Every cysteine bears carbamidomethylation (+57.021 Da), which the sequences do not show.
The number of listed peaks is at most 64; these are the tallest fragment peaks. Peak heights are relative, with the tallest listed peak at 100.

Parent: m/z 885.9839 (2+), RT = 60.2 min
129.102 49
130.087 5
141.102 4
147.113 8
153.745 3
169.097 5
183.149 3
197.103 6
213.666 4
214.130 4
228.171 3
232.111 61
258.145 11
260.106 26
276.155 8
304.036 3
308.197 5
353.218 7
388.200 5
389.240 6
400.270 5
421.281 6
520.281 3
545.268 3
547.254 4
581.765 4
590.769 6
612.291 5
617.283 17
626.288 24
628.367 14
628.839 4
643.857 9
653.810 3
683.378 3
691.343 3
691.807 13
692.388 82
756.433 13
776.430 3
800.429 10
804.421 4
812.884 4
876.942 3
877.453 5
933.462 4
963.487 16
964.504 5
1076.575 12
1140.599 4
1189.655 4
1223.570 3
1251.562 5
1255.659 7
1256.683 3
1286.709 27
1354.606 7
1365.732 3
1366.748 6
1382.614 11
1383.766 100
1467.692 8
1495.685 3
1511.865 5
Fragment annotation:
y1: 147.113
y3: 400.270
y5: 628.367
y7: 800.429
y8: 963.487
y9: 1076.575
y10: 1189.655
y11: 1286.709
y11^2: 643.857
y12: 1383.766
y12^2: 692.388
y13: 1511.865
y13^2: 756.433
b2: 260.106
b3: 388.200
y1-H2O: 129.102
y1-NH3: 130.087
y12-H2O: 1365.732
y12-NH3: 1366.748
y12-H2O^2: 683.378
b14-NH3^2: 804.421
a2: 232.111
internal VK: 228.171
internal PPI: 308.197
internal PPII: 421.281
Top candidate: CVKPPIIYGDVERPK (confident, 99%)
Calculated monoisotopic mass: 1769.9498 Da; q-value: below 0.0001; Measured neutral mass: 1769.953 Da; Order not shown by the fragments: C1-V2, G9-D10, V11-E12, R13-P14
Probable co-eluting peptide: GRPGWHIECSAMIEK/2 at m/z 885.93, with b2 214.130, y2 276.155, y3 389.240, y4 520.281, b6 691.343, b11 1251.562, b12 1382.614, b13 1495.685

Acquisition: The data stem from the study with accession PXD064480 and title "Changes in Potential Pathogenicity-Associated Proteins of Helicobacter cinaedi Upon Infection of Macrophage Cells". Organism: Helicobacter cinaedi CCUG 18818 = ATCC BAA-847. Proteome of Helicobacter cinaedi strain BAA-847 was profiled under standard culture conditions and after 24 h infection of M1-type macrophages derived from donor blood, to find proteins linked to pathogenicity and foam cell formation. The sample: strain: ATCC BAA-847. Enzyme used for proteolysis: trypsin. Data acquired on Q Exactive HF.